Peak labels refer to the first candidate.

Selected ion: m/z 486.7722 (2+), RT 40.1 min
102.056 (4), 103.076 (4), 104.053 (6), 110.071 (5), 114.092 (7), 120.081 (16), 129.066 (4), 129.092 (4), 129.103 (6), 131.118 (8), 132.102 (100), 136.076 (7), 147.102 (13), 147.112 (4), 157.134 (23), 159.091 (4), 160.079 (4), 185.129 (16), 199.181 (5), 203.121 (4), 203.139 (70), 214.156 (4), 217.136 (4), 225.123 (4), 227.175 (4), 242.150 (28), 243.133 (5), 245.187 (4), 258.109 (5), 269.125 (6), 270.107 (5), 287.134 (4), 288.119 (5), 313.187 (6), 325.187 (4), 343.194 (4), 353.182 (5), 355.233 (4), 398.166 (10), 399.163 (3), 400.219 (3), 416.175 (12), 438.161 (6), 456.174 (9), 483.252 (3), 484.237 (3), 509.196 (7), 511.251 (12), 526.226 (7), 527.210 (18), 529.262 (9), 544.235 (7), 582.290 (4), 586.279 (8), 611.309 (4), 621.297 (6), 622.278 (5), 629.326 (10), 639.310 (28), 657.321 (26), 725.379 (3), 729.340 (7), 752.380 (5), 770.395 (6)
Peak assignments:
y1	132.102
y2	203.139
b2	242.150
b7-H2O	639.310
b7	657.321
y2-H2O	185.129
b5-H2O	511.251
int QGTE	416.175
a7	629.326
b5	529.262
b6	586.279
y1-H2O	114.092
int GALA	313.187
int QGT-H2O	269.125
int EGA	258.109
int GTE	288.119
int GTE-H2O	270.107
imm. E	102.056
int QGT	287.134
a2	214.156
int GA	129.066
b2-NH3	225.123
b4	400.219
Peptide: IQGTEGALAL (99%)
PTMs: none | Elemental formula: C42H73N11O15 | Mass error: +1.1 ppm | Matched intensity: 59% | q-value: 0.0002 | Measured neutral mass: 971.530 Da

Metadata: The enzyme used for digestion was trypsin. Fragmentation: HCD; instrument: Q Exactive HF.